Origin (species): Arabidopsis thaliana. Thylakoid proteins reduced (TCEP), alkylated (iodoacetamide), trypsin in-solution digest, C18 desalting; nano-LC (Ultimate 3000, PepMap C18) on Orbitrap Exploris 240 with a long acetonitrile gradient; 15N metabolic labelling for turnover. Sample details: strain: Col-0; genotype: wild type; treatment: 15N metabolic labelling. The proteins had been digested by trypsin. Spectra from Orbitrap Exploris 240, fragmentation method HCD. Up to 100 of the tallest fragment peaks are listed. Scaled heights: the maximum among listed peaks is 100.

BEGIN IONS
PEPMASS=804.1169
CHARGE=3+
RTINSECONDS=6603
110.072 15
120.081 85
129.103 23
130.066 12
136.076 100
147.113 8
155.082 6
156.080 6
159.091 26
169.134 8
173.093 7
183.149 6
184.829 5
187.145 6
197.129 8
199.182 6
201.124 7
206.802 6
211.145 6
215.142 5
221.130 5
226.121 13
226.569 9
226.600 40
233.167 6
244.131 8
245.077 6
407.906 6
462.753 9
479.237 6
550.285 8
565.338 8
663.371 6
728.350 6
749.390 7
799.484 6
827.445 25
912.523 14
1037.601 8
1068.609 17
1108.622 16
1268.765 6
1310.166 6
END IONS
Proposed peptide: LPWM(ox)LAVPLAYAGVTFVTAFVK
How sure: highly likely
Other contenders: nothing close
Modifications: oxidation on M4; Cleavages seen: 9 of 21; Precursor neutral mass: 2409.329 Da
Fragment matches:
120.081: imm. F
129.103: y1-H2O+
136.076: imm. Y
147.113: y1+
155.082: int TA-H2O
159.091: imm. W
173.093: int TA
183.149: a2+
197.129: y3++
201.124: int VT
211.145: b2+
565.338: y5+
827.445: b7+
912.523: y8+
1037.601: b9+
1068.609: y10+
1108.622: b10+